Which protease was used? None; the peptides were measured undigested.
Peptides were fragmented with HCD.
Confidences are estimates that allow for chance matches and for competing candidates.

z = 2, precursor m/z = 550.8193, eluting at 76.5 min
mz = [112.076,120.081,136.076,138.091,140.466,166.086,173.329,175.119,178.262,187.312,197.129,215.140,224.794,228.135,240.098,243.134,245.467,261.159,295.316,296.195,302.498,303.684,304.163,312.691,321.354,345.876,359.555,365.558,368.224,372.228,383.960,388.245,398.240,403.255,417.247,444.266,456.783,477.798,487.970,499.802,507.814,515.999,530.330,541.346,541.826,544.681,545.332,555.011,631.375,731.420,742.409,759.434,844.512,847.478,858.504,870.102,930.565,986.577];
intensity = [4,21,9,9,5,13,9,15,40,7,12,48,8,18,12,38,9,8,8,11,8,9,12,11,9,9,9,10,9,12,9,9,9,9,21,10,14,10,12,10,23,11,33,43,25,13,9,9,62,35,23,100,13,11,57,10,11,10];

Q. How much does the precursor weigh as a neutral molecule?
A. Result 1099.624 Da; calc: (m/z − 1.00728) × 2.

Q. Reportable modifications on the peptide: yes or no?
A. The answer is no.

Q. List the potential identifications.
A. ELVQTLLER - 99%

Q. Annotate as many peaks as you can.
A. 759.434 = y6, 631.375 = y5, 858.504 = y7, 215.140 = a2, 243.134 = b2, 530.330 = y4, 742.409 = y6-NH3, 417.247 = y3, 228.135 = VQ internal, 175.119 = y1, 304.163 = y2